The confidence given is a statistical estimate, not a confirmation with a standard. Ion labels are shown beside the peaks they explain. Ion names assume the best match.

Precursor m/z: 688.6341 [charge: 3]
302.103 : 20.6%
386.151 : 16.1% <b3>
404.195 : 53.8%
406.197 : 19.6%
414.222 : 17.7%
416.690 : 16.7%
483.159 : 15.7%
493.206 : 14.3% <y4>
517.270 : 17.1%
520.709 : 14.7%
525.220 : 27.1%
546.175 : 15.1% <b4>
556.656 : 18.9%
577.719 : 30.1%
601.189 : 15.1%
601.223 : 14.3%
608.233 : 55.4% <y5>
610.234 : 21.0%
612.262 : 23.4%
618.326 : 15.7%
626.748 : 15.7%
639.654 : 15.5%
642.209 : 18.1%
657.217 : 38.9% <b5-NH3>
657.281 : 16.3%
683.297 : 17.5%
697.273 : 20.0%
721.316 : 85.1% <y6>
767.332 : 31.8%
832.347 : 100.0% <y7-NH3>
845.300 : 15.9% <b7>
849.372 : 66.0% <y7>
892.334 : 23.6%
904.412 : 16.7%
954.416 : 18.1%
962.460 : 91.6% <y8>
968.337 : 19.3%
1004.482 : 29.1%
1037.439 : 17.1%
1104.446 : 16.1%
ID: C(cam)QPC(cam)QNGGTVIQIDGEC(cam)K
How sure: 0.90
Calculated mass: 2062.8870 Da | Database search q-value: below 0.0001

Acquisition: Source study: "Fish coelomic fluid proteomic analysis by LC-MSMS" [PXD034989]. For digestion, trypsin was used. Instrument used: timsTOF Pro.